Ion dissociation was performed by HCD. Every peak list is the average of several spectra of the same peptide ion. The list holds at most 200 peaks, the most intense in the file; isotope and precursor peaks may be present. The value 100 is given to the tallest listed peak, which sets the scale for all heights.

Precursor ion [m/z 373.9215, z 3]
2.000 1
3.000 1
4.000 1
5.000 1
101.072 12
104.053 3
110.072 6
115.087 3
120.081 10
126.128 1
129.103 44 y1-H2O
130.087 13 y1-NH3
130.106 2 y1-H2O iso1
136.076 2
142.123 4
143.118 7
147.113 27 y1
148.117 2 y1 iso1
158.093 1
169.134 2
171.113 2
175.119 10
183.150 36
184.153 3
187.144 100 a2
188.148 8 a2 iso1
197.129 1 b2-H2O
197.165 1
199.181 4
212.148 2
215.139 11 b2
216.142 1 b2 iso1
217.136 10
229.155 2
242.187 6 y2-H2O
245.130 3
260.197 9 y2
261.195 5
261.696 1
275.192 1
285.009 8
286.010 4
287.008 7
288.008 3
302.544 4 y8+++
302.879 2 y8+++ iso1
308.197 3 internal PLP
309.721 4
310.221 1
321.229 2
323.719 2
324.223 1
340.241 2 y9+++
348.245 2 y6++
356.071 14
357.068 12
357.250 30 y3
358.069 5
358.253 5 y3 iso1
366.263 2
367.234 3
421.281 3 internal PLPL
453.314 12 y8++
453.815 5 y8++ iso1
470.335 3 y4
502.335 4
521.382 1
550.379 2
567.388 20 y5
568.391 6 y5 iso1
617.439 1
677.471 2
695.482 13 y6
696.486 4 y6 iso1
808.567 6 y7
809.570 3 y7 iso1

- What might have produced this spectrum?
  TLPLKPLPLK (prob. 99%)